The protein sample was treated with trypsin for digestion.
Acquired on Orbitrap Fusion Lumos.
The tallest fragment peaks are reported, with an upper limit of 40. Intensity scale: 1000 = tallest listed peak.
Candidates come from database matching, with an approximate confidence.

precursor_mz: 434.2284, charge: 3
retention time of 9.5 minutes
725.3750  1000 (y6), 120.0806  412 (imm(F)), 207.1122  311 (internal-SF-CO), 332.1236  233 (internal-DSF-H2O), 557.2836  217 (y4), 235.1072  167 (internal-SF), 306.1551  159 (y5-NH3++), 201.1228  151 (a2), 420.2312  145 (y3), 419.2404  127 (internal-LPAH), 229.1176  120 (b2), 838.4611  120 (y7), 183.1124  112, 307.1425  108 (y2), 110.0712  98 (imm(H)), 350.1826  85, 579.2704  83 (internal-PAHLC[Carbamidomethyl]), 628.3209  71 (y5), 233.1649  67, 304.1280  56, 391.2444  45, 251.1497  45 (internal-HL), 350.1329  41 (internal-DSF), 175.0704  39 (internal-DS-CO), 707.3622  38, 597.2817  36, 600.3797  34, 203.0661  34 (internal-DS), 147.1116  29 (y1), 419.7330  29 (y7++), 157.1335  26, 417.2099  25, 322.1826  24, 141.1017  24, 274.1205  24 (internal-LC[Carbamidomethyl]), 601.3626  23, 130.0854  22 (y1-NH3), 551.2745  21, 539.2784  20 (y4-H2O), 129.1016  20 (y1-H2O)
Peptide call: LDSFLPAHLC[Carbamidomethyl]K
Reliability: 99%
Next best: none found
PTMs: carbamidomethylation on C10
Theoretical neutral mass: 1299.6645 Da
Precursor error: -0.9 ppm
Explained intensity: 86%
Bond coverage: 8 of 10
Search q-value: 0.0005
Neutral mass: 1299.663 Da